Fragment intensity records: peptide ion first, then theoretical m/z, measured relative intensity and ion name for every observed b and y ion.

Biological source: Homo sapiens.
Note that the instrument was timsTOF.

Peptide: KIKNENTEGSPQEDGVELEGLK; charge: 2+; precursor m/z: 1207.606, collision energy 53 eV
[317.218,100] [y3]
[484.324,21] [b4]
[688.388,70] [y6]
[844.477,47] [y8]
[959.504,41] [y9]
[1198.606,41] [b11]
[1313.658,9] [y12]

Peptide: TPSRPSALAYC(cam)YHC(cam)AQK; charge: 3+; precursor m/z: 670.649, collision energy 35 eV
[322.153,74] [y5^2+]
[403.684,57] [y6^2+]
[442.241,74] [b4]
[483.700,64] [y7^2+]
[506.239,18] [y4]
[565.231,30] [y8^2+]
[602.793,67] [b11^2+]
[643.298,36] [y5]
[657.292,59] [y10^2+]
[697.363,85] [b7]
[752.854,100] [b13^2+]
[806.361,37] [y6]
[810.447,15] [b8]
[868.388,56] [b15^2+]
[881.484,47] [b9]
[966.392,52] [y7]
[1044.547,23] [b10]
[1313.577,8] [y10]

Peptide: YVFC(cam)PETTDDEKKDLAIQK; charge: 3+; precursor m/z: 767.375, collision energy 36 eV
[263.139,33] [b2]
[388.255,44] [y3]
[410.207,36] [b3]
[459.293,6] [y4]
[570.238,5] [b4]
[687.404,15] [y6]
[702.372,18] [y12^2+]
[752.896,70] [y13^2+]
[865.944,47] [y15^2+]
[897.381,41] [b7]
[945.959,37] [y16^2+]
[956.935,33] [b16^2+]
[1019.494,100] [y17^2+]
[1069.028,49] [y18^2+]

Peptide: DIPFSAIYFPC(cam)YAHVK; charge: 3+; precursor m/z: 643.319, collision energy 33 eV
[383.240,30] [y3]
[437.716,100] [y7^2+]
[777.371,36] [y6]
[874.424,55] [y7]
[1021.492,27] [y8]
[1184.556,52] [y9]